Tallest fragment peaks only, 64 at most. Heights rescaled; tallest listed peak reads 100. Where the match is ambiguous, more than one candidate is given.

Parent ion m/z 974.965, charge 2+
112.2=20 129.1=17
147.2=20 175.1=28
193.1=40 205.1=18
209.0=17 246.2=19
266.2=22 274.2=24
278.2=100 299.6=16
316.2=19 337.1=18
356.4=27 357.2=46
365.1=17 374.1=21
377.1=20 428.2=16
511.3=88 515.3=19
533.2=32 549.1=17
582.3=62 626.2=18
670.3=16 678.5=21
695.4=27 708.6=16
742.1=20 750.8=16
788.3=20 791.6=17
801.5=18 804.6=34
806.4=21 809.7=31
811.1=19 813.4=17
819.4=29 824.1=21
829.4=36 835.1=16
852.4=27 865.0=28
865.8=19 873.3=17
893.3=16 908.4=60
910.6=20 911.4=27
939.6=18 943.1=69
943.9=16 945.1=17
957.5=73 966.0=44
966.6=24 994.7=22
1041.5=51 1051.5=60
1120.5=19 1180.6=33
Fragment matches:
- 147.2: y1
- 246.2: y2
- 374.1: y3
- 511.3: y4
- 582.3: y5
- 695.4: y6
- 1051.5: y9
- 1180.6: y10
- 865.0: y16 2+
- 278.2: b3
- 852.4: b16 2+
- 129.1: y1-H2O
- 357.2: y3-NH3
- 193.1: a2
- 670.3: a7
- 966.0: p-H2O 2+
Best hit: GYGM(+15.99)GDTAEGK(+57.02)NIAHQVK 0.75
Neutral mass: 1947.915 Da

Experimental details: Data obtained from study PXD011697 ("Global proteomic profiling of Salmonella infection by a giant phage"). This sample is of Salmonella phage SPN3US origin. Sample conditions: material: cells; medium: M9CA medium with glucose. Digest: trypsin. Instrument: Orbitrap Fusion Lumos. Fragment masses are of low resolution, good to about 0.5 m/z.